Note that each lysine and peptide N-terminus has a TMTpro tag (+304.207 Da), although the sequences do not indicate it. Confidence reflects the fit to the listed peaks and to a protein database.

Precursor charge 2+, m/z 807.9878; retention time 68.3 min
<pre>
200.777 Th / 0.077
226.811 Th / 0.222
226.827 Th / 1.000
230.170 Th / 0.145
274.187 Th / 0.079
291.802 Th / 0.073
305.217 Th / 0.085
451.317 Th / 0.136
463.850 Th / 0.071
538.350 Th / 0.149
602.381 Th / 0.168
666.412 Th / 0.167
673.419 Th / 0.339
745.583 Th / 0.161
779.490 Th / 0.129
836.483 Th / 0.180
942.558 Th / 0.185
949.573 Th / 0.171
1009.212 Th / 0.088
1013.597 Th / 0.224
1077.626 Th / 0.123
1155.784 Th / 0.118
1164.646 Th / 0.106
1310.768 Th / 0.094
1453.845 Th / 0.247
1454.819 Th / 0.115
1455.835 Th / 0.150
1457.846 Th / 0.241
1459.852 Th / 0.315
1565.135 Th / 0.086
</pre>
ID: PSLAYLQSK - favoured, 70%; else PSIAYLQSK - outside chance, 25%
Mass alone cannot separate the I and L versions.
What each peak is (best match): 451.317 -> y1 | 538.350 -> y2 | 602.381 -> b3 | 666.412 -> y3 | 673.419 -> b4 | 779.490 -> y4 | 836.483 -> b5 | 942.558 -> y5 | 949.573 -> b6 | 1013.597 -> y6 | 1077.626 -> b7 | 1164.646 -> b8

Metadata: Enzymatic digestion was performed using trypsin. MS instrument: Orbitrap Fusion Lumos.